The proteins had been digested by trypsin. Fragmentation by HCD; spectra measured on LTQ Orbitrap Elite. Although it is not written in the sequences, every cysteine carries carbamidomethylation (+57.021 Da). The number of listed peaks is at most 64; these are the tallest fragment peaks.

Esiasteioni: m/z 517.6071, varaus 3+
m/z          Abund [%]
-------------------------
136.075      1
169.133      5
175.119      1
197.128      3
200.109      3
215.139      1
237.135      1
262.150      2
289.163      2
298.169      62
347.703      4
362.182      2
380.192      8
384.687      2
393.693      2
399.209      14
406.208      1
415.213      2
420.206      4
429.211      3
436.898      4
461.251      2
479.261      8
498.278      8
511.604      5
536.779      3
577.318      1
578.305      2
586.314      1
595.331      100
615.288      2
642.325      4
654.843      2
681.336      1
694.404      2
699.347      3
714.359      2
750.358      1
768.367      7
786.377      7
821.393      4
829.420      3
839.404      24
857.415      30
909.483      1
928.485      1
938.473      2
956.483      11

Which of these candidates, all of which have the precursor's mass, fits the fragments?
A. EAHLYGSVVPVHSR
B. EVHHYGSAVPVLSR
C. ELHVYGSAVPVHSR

C fits best. The b and y ion matches total 12 for A, 2 for B and 22 for C.

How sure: 99%
Explained peaks:
* 175.119 = y(1)
* 262.150 = y(2)
* 399.209 = y(3)
* 200.109 = y(3)^2
* 498.278 = y(4)
* 595.331 = y(5)
* 298.169 = y(5)^2
* 694.404 = y(6)
* 347.703 = y(6)^2
* 909.483 = y(9)
* 536.779 = y(10)^2
* 586.314 = y(11)^2
* 654.843 = y(12)^2
* 436.898 = y(12)^3
* 380.192 = b(3)
* 479.261 = b(4)
* 642.325 = b(5)
* 699.347 = b(6)
* 786.377 = b(7)
* 393.693 = b(7)^2
* 857.415 = b(8)
* 429.211 = b(8)^2
* 956.483 = b(9)
* 577.318 = y(5)-H2O
* 578.305 = y(5)-NH3
* 289.163 = y(5)-H2O^2
* 362.182 = b(3)-H2O
* 461.251 = b(4)-H2O
* 681.336 = b(6)-H2O
* 768.367 = b(7)-H2O
* 384.687 = b(7)-H2O^2
* 839.404 = b(8)-H2O
* 420.206 = b(8)-H2O^2
* 938.473 = b(9)-H2O
* 215.139 = a(2)
* 829.420 = a(8)
* 928.485 = a(9)
* 511.604 = precursor-H2O^3
* 169.133 = int. VP-CO
* 197.128 = int. VP
* 237.135 = int. HV
* 136.075 = immonium Y